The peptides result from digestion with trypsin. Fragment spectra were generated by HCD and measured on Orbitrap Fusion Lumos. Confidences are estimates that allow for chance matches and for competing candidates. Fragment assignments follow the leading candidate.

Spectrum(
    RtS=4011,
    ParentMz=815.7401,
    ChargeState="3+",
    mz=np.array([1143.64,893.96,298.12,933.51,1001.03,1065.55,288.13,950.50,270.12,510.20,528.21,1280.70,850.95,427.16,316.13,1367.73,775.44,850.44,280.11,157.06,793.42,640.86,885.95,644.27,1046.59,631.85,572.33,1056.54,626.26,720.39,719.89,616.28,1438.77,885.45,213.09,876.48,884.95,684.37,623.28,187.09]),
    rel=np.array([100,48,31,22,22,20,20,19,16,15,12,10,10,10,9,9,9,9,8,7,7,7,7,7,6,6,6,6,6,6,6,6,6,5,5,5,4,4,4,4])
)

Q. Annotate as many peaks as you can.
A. y7 at 775.44, y8 +T at 876.48, y9 +G at 933.51, y10 +I at 1046.59, y11 +P at 1143.64, y11^2+ at 572.33, y12 +H at 1280.70, y12^2+ at 640.86, y13 +S at 1367.73, y13^2+ at 684.37, y14 +A at 1438.77, y14^2+ at 719.89, y15^2+ +F at 793.42, y16^2+ +N at 850.44, y17^2+ +S at 893.96, y18^2+ +L at 950.50, y19^2+ +T at 1001.03, y20^2+ +E at 1065.55, b2 +EW at 316.13, y12-H2O^2+ at 631.85, y17-H2O^2+ at 884.95, y17-NH3^2+ at 885.45, y20-H2O^2+ at 1056.54, b2-H2O at 298.12, b3-H2O at 427.16, b4-H2O at 528.21, a2 at 288.13, y14^2+ 13C at 720.39, y16^2+ 13C at 850.95, y17-NH3^2+ 13C at 885.95

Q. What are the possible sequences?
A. EWETLSNFASHPIGTGPYAVIR
Confidence: 99%

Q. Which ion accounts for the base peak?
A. Assignment for m/z 1143.64: y11, i.e. the last 11 residues (PIGTGPYAVIR), charge 1+.

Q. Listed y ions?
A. y7, y8, y9, y10, y11, y12, y13, y14, y15, y16, y17, y18, y19 and y20.